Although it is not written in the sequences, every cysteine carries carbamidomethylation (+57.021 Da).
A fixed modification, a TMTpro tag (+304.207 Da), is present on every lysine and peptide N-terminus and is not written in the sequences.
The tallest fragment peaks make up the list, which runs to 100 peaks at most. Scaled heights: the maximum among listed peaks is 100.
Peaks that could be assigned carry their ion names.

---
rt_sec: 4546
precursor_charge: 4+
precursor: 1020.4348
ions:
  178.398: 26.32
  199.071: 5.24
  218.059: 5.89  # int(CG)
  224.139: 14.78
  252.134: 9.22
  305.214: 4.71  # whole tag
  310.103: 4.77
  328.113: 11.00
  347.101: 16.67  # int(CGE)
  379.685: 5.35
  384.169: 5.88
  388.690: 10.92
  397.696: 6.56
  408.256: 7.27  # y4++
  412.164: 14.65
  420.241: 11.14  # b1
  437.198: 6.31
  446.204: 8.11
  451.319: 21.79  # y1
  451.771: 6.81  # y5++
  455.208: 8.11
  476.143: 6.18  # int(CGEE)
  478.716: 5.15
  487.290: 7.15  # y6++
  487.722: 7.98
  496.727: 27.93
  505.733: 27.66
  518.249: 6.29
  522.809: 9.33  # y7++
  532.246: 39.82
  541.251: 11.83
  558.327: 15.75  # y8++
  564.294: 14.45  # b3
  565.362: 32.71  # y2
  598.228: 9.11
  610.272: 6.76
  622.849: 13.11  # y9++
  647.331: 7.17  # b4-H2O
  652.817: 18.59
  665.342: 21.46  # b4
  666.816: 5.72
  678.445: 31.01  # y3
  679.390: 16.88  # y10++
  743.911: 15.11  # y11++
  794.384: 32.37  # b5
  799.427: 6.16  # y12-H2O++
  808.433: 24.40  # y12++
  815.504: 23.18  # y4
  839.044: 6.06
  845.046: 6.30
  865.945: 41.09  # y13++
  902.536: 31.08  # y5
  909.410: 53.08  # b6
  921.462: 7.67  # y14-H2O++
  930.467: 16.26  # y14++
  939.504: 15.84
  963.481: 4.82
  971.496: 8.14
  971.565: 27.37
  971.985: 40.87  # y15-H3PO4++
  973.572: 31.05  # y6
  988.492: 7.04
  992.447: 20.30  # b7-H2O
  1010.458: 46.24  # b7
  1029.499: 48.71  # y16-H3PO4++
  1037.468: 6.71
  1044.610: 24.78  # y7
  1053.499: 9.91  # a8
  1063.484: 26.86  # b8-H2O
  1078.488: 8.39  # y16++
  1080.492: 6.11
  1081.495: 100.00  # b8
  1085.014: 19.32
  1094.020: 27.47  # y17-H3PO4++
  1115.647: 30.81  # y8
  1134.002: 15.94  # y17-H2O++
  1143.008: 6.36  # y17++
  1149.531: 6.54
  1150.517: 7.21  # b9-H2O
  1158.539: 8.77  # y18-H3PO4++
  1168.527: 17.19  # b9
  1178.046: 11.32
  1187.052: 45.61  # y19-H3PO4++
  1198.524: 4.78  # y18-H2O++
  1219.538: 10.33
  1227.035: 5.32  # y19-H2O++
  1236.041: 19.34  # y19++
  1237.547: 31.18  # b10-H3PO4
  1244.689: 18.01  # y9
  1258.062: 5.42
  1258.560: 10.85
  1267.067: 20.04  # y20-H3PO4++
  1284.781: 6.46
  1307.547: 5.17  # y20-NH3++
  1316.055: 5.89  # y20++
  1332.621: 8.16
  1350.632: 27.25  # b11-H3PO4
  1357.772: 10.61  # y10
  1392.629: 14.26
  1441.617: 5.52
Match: DGSTEDTASS[Phospho]LCGEEDT[Phospho]EDEELEAAASHLNK
Match probability: 95%
Modified residues: phosphorylation on S10 and phosphorylation on T17
Formula: C146[13C]14H256N38[15N]4O75P2S
Theoretical neutral mass: 4077.7056 Da
Precursor mass error: +1.1 ppm
Bond coverage: 26 of 30
Neutral mass: 4077.710 Da
Residues whose order the peaks leave open: G2-S3, S10-L11, G13-E14, D16-T17

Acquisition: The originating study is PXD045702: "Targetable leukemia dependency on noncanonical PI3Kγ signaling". The material is from Homo sapiens. Sample conditions: extract: phosphopeptide enrichment (Fe-NTA). Protease: trypsin. Fragment spectra were generated by HCD and measured on Orbitrap Fusion Lumos.